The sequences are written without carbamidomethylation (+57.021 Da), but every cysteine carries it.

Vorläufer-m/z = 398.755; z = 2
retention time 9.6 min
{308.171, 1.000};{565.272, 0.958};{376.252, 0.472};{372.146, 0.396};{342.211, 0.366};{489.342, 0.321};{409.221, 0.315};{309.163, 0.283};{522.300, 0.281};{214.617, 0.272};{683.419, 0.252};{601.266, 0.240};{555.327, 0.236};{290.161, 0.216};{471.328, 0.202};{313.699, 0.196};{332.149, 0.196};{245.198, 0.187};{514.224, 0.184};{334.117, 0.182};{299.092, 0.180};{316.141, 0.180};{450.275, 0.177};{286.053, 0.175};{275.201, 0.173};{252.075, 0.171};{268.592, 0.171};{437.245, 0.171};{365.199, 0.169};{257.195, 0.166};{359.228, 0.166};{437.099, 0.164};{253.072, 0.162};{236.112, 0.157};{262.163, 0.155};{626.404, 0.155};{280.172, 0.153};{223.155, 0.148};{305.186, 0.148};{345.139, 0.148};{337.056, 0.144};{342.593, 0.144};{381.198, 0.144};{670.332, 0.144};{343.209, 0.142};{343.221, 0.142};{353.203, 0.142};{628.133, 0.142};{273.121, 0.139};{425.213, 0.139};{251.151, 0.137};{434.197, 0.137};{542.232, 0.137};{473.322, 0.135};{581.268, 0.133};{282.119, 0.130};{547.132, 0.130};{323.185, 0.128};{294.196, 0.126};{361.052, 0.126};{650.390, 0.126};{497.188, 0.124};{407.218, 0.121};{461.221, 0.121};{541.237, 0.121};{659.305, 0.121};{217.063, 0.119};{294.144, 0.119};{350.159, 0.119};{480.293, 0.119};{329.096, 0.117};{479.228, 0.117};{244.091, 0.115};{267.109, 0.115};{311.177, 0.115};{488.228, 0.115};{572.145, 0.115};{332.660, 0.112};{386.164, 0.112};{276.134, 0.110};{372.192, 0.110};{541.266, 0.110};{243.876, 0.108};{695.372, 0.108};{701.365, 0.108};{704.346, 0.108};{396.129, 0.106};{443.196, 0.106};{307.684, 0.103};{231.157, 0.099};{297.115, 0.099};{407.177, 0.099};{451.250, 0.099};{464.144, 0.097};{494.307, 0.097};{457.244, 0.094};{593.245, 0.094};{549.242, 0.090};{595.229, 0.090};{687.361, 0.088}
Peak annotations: 275.201 y2; 376.252 y3; 489.342 y4; 626.404 y5; 313.699 y5²⁺; 683.419 y6; 342.211 y6²⁺; 308.171 b3; 522.300 b5; 650.390 b6; 257.195 y2-H2O; 359.228 y3-NH3; 471.328 y4-H2O; 305.186 y5-NH3²⁺; 290.161 b3-H2O; 280.172 a3; 494.307 a5; 480.293 internal-HITK
Best candidate: LGHITKK
P(correct): 0.99
PTMs: none
Chemical formula: C36H65N11O9
Calculated mass: 795.4967 Da
Matched intensity: 27%
From protein: DEAD-box RNA helicase-like protein (CCNA_01546, A0A0H3C896)
Residues: 496-502
Taxon: Caulobacter vibrioides
Measured neutral mass: 795.495 Da
Stretches of unproven order: none

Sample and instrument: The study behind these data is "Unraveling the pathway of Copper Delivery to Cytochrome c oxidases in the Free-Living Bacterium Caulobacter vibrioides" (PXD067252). The sample originates from Caulobacter vibrioides NA1000. Digestion enzyme: trypsin. The measurements were made on timsTOF Pro.